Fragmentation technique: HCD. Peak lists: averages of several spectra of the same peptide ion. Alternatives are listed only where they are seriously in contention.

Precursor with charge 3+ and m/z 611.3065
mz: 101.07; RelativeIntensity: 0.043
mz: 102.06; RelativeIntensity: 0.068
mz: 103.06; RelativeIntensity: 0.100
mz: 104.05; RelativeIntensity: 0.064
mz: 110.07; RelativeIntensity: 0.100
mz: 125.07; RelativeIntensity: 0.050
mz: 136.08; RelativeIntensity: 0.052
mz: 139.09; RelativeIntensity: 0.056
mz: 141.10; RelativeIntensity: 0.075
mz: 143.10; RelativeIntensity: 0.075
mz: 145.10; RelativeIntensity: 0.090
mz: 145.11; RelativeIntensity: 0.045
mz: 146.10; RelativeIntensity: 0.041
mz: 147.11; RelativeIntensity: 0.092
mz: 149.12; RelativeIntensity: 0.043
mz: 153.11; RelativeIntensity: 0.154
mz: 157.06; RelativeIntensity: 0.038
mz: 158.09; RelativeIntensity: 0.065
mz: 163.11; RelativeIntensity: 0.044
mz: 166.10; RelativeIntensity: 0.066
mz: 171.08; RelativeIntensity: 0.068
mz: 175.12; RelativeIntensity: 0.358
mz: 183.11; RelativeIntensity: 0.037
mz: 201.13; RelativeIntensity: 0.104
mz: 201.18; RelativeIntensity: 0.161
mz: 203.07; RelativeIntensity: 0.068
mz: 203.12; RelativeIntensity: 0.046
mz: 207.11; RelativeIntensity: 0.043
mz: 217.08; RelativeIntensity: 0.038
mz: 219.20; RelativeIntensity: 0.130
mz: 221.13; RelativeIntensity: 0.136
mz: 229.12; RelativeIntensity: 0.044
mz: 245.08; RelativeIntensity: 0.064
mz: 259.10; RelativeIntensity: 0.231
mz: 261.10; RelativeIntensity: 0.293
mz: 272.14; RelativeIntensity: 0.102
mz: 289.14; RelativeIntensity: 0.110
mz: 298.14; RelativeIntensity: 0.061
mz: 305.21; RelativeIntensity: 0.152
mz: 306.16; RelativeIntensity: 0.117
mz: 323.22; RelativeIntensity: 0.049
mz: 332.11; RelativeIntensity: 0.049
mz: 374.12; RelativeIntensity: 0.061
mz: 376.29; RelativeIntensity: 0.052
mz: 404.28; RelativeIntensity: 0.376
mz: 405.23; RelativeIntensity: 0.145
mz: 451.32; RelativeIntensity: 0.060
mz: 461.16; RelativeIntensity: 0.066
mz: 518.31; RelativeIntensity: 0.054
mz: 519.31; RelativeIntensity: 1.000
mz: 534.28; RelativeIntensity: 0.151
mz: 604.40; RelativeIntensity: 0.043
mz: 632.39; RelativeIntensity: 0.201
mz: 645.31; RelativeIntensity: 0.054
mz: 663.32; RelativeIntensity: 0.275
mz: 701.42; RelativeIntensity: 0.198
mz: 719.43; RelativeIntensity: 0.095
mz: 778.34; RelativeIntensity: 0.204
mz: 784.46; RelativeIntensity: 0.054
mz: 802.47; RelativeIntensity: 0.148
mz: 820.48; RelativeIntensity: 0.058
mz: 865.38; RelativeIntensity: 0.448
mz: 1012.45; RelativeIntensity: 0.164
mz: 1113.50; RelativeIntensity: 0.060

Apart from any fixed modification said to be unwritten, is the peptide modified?
Affirmative: an iTRAQ 8-plex tag on the N-terminus.

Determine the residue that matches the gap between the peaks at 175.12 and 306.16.
Taking the difference yields 131.04, in agreement with methionine (M), residue mass 131.04.

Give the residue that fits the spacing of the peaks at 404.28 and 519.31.
That is a gap of 115.03, so it matches aspartate (D) (residue mass 115.03).

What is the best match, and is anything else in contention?
[iTRAQ8plex]-VDLSTFSDEEVMR
Reliability: confident

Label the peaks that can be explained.
b(2) = 519.31 | y(7) = 865.38 | b(1) = 404.28 | y(1) = 175.12 | y(5) = 663.32 | int. EE = 259.10 | y(6) = 778.34 | b(3) = 632.39 | b(4)-H2O = 701.42 | y(8) = 1012.45 | whole tag = 305.21 | y(4) = 534.28 | b(5)-H2O = 802.47 | y(3) = 405.23 | y(2) = 306.16 | y(2)-NH3 = 289.14 | int. LS = 201.13 | b(4) = 719.43 | int. SD = 203.07 | E immonium = 102.06 | int. SDEE = 461.16 | y(1)-NH3 = 158.09 | M immonium = 104.05 | int. DE = 245.08 | int. DEE = 374.12 | y(9) = 1113.50 | b(5) = 820.48 | y(5)-H2O = 645.31 | a(1) = 376.29 | int. SDE = 332.11 | y(3)++ = 203.12 | int. DL = 229.12 | a(3) = 604.40 | int. DE-CO = 217.08 | int. LS-H2O = 183.11